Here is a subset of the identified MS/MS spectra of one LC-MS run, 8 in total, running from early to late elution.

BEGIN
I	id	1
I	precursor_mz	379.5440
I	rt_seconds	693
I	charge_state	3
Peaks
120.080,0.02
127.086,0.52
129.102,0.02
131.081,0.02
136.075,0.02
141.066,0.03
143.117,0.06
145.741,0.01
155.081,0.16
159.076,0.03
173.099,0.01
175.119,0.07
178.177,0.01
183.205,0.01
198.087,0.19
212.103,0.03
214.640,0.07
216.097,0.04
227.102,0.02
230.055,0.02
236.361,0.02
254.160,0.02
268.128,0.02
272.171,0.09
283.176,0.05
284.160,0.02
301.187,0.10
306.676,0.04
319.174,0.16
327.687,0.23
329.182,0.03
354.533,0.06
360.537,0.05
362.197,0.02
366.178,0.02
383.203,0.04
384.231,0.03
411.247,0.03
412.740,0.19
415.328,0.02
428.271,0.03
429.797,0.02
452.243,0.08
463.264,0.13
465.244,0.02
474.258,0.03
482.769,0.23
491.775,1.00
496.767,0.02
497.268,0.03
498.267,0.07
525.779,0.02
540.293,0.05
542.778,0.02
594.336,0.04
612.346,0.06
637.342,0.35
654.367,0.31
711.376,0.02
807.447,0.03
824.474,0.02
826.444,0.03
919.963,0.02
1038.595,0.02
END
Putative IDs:
- GPGTGLPERPR (99%)
Molecular formula: C48H81N17O15
Theoretical neutral mass: 1135.6098 Da
Explained intensity: 80%
Protein: Junctophilin-2 (Jph2, Q2PS20)
Protein's organism: Rattus norvegicus
Neutral mass: 1135.610 Da
Order not shown by the fragments: P7-E8
Assignments: a2 = 127.086, GT-CO internal = 131.081, GT-H2O internal = 141.066, b2 = 155.081, GT internal = 159.076, y1 = 175.119, GTG-H2O internal = 198.087, b3 = 212.103, y3(2+) = 214.640, GTG internal = 216.097, PE internal = 227.102, y2-H2O = 254.160, y2 = 272.171, y5-NH3(2+) = 319.174, y5(2+) = 327.687, GTGL internal = 329.182, y10(3+) = 360.537, PER internal = 383.203, y6(2+) = 384.231, y3-NH3 = 411.247, y7(2+) = 412.740, y3 = 428.271, y8(2+) = 463.264, b6-H2O = 465.244, y9-H2O(2+) = 482.769, y9(2+) = 491.775, y5-NH3 = 637.342, y5 = 654.367, y7-NH3 = 807.447, y7 = 824.474

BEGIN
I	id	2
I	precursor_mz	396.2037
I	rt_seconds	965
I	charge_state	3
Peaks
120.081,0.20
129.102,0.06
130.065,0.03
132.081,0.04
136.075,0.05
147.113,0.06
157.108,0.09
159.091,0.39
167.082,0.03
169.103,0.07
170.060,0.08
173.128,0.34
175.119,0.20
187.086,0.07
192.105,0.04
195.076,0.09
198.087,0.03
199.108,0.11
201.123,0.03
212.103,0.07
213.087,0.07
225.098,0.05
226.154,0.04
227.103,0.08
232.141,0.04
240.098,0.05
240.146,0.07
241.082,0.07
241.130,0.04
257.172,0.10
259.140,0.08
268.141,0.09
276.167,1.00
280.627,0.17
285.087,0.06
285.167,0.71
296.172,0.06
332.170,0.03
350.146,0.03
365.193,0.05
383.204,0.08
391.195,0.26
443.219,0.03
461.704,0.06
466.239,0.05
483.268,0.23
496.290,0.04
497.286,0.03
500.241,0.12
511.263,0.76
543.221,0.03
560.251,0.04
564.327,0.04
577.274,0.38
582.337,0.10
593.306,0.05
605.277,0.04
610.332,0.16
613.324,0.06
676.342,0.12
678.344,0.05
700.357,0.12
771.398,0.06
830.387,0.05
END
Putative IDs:
- RQPEVWDTR (99%)
Molecular formula: C51H79N17O16
Theoretical neutral mass: 1185.5891 Da
Explained intensity: 65%
Neutral mass: 1185.589 Da
Order not shown by the fragments: R1-Q2, P3-E4
Assignments: y1-H2O = 157.108, imm W = 159.091, y1 = 175.119, PE-CO internal = 199.108, PE internal = 227.103, a2 = 257.172, y2-NH3 = 259.140, b2-NH3 = 268.141, y2 = 276.167, y4-NH3(2+) = 280.627, b2 = 285.167, b3-NH3 = 365.193, y3 = 391.195, a4 = 483.268, b4 = 511.263, y4-NH3 = 560.251, y4 = 577.274, a5 = 582.337, b5-NH3 = 593.306, b5 = 610.332, y5 = 676.342

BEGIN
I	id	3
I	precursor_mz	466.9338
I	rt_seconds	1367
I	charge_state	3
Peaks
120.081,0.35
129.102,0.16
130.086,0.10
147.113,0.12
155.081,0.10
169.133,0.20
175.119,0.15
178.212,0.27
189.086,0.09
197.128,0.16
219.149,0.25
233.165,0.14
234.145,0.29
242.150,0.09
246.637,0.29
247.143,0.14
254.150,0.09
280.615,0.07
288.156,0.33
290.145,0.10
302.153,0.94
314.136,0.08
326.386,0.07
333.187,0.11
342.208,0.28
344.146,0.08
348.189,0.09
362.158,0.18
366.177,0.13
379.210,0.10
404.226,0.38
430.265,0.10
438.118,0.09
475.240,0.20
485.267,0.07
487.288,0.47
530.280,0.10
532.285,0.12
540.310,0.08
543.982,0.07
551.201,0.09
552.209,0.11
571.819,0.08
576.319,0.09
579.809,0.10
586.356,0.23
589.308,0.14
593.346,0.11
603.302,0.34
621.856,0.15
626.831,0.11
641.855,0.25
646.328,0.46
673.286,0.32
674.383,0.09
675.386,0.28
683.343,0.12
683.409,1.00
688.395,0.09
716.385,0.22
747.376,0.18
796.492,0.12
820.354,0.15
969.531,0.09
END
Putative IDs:
- HSHLQLPVGPVSK (99%)
Molecular formula: C63H103N19O17
Theoretical neutral mass: 1397.7779 Da
Explained intensity: 43%
Protein: Cyclin-T1 (Ccnt1, A0ABK0LWR1)
Protein's organism: Rattus norvegicus
Neutral mass: 1397.780 Da
Order not shown by the fragments: H1-H3, P10-V11
Assignments: y1-H2O = 129.102, y1-NH3 = 130.086, y1 = 147.113, y2 = 234.145, PVG internal = 254.150, b5(2+) = 302.153, y7(2+) = 342.208, b3-H2O = 344.146, b3 = 362.158, HLQ internal = 379.210, y4 = 430.265, b4 = 475.240, b9(2+) = 485.267, y5 = 487.288, y6 = 586.356, b5 = 603.302, y7 = 683.409, b6 = 716.385, y8 = 796.492, b9 = 969.531

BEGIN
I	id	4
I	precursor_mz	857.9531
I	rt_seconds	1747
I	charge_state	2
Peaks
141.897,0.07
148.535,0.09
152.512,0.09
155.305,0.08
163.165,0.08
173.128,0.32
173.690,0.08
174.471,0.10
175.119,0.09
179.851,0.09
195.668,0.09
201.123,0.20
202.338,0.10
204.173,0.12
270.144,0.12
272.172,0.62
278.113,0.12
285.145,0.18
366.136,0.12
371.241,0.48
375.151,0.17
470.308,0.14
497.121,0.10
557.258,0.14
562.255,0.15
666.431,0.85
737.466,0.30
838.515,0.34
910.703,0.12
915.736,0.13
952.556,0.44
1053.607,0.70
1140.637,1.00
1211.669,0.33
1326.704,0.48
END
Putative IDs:
- SLSTDASTNTAPVVVPR (99%)
Molecular formula: C72H123N21O27
Theoretical neutral mass: 1713.8897 Da
Explained intensity: 78%
Protein: La ribonucleoprotein 4B (Larp4b, A0A8I6AUI4)
Protein's organism: Rattus norvegicus
Neutral mass: 1713.892 Da
Order not shown by the fragments: S1-L2, S3-T4, P12-V13
Assignments: a2 = 173.128, y1 = 175.119, b2 = 201.123, b3-H2O = 270.144, y2 = 272.172, y3 = 371.241, STDA internal = 375.151, y4 = 470.308, b6-H2O = 557.258, y6 = 666.431, y7 = 737.466, y8 = 838.515, y9 = 952.556, y10 = 1053.607, y11 = 1140.637, y12 = 1211.669, y13 = 1326.704

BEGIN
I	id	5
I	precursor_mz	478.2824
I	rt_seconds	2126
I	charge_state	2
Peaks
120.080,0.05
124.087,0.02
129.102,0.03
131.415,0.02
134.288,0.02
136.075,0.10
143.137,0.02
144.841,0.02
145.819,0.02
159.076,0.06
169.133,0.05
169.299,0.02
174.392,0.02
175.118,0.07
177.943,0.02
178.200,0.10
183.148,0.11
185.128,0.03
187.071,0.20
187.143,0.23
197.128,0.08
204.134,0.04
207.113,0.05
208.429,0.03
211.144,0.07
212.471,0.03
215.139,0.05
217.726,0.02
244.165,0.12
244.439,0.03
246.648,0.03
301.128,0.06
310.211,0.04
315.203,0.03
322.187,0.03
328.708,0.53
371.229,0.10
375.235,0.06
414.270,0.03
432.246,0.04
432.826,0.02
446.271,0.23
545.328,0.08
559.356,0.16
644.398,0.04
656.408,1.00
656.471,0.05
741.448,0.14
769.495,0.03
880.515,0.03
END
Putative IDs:
- GEIPLASLR (99%)
Molecular formula: C42H74N12O13
Theoretical neutral mass: 954.5498 Da
Explained intensity: 57%
Protein: Collagen type VIII alpha 1 chain (Col8a1, D4AC70)
Protein's organism: Rattus norvegicus
Neutral mass: 954.550 Da
Order not shown by the fragments: G1-E2, S7-L8
Assignments: a2 = 159.076, y1 = 175.118, IP-CO internal = 183.148, LA internal = 185.128, b2 = 187.071, IP internal = 211.144, y6(2+) = 328.708, y3 = 375.235, y4 = 446.271, y5 = 559.356, y6 = 656.408, y7 = 769.495

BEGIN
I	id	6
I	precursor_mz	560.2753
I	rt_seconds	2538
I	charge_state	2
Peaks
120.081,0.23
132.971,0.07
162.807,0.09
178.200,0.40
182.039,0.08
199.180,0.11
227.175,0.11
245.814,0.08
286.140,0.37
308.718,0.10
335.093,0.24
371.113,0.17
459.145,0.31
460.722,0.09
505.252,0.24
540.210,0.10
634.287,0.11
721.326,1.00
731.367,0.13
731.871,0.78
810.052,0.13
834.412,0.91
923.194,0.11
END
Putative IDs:
- DGILSEWSGR (90%)
Molecular formula: C48H74N14O17
Theoretical neutral mass: 1118.5356 Da
Explained intensity: 48%
Neutral mass: 1118.536 Da
Order not shown by the fragments: D1-I3, W7-R10
Assignments: IL-CO internal = 199.180, IL internal = 227.175, b3 = 286.140, y4 = 505.252, y5 = 634.287, y6 = 721.326, y7 = 834.412

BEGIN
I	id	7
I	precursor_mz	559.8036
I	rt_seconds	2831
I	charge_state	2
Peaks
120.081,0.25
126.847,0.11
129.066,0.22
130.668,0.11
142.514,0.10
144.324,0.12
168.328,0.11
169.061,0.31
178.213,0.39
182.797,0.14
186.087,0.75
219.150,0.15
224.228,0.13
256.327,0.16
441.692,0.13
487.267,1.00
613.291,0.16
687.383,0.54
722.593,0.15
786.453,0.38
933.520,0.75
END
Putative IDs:
- GQFVSLPGWK (90%)
Molecular formula: C54H79N13O13
Theoretical neutral mass: 1117.5920 Da
Explained intensity: 65%
Protein: Advillin (Avil, Q9WU06)
Protein's organism: Rattus norvegicus
Neutral mass: 1117.593 Da
Order not shown by the fragments: G1-Q2, S5-L6, P7-K10
Assignments: imm F = 120.081, b2-NH3 = 169.061, b2 = 186.087, y4 = 487.267, y6 = 687.383, y7 = 786.453, y8 = 933.520

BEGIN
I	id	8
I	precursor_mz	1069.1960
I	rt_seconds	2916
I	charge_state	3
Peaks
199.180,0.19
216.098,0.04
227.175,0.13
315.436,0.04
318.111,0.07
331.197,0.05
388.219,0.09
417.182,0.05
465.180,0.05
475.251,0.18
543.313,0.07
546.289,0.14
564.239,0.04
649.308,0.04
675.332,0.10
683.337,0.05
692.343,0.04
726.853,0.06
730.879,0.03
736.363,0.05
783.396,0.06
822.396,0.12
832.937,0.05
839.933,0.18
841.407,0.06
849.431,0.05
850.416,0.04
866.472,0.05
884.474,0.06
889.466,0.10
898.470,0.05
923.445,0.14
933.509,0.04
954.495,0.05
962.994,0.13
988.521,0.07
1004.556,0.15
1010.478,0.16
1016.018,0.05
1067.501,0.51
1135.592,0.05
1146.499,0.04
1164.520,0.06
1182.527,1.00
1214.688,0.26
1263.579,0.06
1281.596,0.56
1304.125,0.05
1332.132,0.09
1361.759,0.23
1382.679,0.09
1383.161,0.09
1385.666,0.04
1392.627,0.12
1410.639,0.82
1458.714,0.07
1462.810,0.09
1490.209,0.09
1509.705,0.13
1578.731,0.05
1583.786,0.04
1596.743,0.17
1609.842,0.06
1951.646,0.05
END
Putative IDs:
- LISQTGPVHAPIFTM(+15.99)SVEVDGSTFEASGPSK (99%)
Molecular formula: C141H221N35O48S
Theoretical neutral mass: 3204.5649 Da
Explained intensity: 80%
Protein: Interleukin enhancer-binding factor 3 (Ilf3, Q9JIL3)
Protein's organism: Rattus norvegicus
Neutral mass: 3204.566 Da
Order not shown by the fragments: S3-T5, G6-H9, P11-I12, P29-K31
Assignments: a2 = 199.180, SQ internal = 216.098, b2 = 227.175, y3 = 331.197, y4 = 388.219, y5 = 475.251, b5 = 543.313, y6 = 546.289, y7 = 675.332, y8 = 822.396, b16-H2O(2+) = 839.933, b17-H2O(2+) = 889.466, b17(2+) = 898.470, y9 = 923.445, b9 = 933.509, b18(2+) = 962.994, b10 = 1004.556, y10 = 1010.478, y11 = 1067.501, y12-H2O = 1164.520, y12 = 1182.527, b12 = 1214.688, y13-H2O = 1263.579, y13 = 1281.596, y26(2+) = 1332.132, b13 = 1361.759, y14-H2O = 1392.627, y14 = 1410.639, b14 = 1462.810, y29(2+) = 1490.209, y15 = 1509.705, y16-H2O = 1578.731, y16 = 1596.743, b15 = 1609.842

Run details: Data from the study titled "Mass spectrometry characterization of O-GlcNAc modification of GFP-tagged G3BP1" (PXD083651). Species in the dataset: Homo sapiens and Rattus norvegicus. Experimental condition: strain: H9c2; material: cardiomyoblast cells, GFP-Trap eluate gel band; genotype: overexpression of human EGFP-G3BP1 (adenovirus); dose: MOI 50; time: 24 h after transduction; medium: DMEM with 10% fetal bovine serum; extract: GFP-Trap pull-down, in-gel trypsin digest; fraction: gel bands a-b (~79 kDa doublet). Digest: trypsin. The fragmentation method was HCD, and the measurements were made on Orbitrap Fusion Lumos.